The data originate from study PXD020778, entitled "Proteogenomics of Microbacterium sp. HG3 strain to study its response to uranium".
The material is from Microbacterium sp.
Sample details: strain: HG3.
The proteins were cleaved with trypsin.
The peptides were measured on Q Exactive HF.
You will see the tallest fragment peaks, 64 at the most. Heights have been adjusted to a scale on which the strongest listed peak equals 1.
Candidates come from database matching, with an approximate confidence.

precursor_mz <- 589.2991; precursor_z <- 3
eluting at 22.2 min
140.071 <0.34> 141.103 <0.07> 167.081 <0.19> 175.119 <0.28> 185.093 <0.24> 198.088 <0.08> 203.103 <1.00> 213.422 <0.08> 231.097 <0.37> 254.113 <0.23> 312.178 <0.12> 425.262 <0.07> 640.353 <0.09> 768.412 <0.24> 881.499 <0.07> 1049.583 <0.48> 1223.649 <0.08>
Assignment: TEGSAPSSPALQNTIHR
Conf.: 99%
Modifications: none; Molecular formula: C73H120N24O27; Calculated mass: 1764.8755 Da; Precursor mass error: -0.0 ppm; Explained intensity: 80%; Bond coverage: 9 of 16; Precursor neutral mass: 1764.875 Da; Order not shown by the fragments: T1-E2, G3-P6, P9-A10, N13-T14
Peak assignments:
  167.081 internal PS-H2O
  175.119 y1
  185.093 internal PS
  203.103 a2
  231.097 b2
  312.178 y2
  425.262 y3
  640.353 y5
  768.412 y6
  881.499 y7
  1049.583 y9
  1223.649 y11